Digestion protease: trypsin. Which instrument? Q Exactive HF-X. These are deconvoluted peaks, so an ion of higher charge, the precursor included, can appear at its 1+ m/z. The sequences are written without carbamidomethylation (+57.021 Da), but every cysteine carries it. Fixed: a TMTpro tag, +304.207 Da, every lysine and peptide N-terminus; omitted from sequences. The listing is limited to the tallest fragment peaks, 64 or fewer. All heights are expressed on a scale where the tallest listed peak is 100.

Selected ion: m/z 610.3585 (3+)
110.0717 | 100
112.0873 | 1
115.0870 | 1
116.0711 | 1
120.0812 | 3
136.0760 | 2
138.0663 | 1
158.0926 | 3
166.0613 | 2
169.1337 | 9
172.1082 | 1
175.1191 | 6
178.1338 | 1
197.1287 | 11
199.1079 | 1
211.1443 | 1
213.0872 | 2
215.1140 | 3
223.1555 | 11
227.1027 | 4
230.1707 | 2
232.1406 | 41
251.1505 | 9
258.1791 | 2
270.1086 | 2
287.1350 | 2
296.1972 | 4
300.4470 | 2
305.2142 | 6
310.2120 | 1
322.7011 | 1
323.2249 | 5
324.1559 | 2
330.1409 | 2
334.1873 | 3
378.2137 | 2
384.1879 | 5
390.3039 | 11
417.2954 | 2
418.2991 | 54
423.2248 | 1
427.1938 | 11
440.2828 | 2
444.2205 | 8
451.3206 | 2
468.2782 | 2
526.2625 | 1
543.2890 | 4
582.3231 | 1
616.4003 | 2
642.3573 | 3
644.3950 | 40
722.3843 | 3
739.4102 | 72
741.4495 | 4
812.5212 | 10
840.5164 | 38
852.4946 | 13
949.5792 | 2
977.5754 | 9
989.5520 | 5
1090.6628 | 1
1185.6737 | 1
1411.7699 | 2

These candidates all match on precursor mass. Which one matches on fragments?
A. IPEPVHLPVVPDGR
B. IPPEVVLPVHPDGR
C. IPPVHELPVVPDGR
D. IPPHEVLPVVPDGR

(A)

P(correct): 99%
Marked peaks:
110.0717 → imm. H
112.0873 → imm. R-NH3
158.0926 → y1-NH3
169.1337 → internal PV-CO
175.1191 → y1
197.1287 → internal PV
199.1079 → internal PE-CO
211.1443 → internal LP
213.0872 → internal PD
215.1140 → y2-NH3
223.1555 → internal HL-CO
227.1027 → internal PE
232.1406 → y2
251.1505 → internal HL
270.1086 → internal PDG
296.1972 → internal PVV
305.2142 → tag ion
310.2120 → internal LPV
324.1559 → internal PEP
330.1409 → y3-NH3
334.1873 → internal PVH
390.3039 → a1
418.2991 → b1
423.2248 → internal PEPV
427.1938 → y4-NH3
444.2205 → y4
526.2625 → y5-NH3
543.2890 → y5
616.4003 → a3
642.3573 → y6
644.3950 → b3
722.3843 → y7-NH3
739.4102 → y7
741.4495 → b4
812.5212 → a5
840.5164 → b5
852.4946 → y8
949.5792 → a6
977.5754 → b6
989.5520 → y9
1090.6628 → b7
1185.6737 → y11
1411.7699 → y13